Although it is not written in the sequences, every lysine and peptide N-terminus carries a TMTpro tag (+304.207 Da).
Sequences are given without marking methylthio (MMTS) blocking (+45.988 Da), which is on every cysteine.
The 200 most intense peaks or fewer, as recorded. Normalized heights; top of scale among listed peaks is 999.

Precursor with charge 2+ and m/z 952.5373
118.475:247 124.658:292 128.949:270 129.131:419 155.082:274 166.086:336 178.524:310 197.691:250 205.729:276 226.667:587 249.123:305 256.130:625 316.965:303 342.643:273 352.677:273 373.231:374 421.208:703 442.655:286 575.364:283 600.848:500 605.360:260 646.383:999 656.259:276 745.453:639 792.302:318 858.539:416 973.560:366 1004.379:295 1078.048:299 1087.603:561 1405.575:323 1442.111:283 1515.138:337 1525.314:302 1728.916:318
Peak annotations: 166.086: y_1 +F, 421.208: y_4 +PGT, 646.383: b_3 +INN, 745.453: b_4 +V, 858.539: b_5 +I, 973.560: b_6 +D, 1087.603: b_7 +N, 249.123: y_2-H2O, 256.130: internal PGT, 129.131: tag reporter
Assignment: INNVIDNLIVAPGTF - 99%
Precursor error: -7.3 ppm
Cleavages seen: 7 of 14
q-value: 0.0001
Peptide ends: one end was not made by the enzyme
Order not fixed by the main ion series: I1-N3, L8-A11, P12-T14

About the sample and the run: This one is from Homo sapiens. Experimental condition: strain: LNCaP; material: nuclear lysate. The digesting enzyme was trypsin. Tandem mass spectra were obtained on Orbitrap Exploris 480 by means of HCD fragmentation.